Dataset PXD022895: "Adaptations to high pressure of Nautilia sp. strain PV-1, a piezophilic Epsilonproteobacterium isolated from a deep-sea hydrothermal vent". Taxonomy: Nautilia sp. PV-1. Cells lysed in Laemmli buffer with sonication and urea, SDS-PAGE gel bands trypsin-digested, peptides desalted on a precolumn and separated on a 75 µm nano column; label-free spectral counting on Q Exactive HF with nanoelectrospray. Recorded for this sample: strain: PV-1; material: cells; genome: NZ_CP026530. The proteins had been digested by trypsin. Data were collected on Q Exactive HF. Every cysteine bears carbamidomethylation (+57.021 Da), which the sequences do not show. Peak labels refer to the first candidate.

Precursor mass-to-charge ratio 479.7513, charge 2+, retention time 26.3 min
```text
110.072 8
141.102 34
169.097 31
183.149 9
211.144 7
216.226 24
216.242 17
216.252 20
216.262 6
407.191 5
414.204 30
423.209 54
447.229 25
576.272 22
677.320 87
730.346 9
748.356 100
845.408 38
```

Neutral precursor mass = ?
957.488 Da = 2 × (m/z − 1.00728).

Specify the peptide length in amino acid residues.
The peptide is 9 residues long.

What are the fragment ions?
{"141.102": "int. PA-CO", "169.097": "int. PA", "183.149": "a2", "211.144": "b2", "414.204": "y8-H2O^2+", "423.209": "y8^2+", "447.229": "y4", "576.272": "y5", "677.320": "y6", "730.346": "y7-H2O", "748.356": "y7", "845.408": "y8"}

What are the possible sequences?
1. IPATESQGR (confidence 99%)

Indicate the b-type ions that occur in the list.
b2.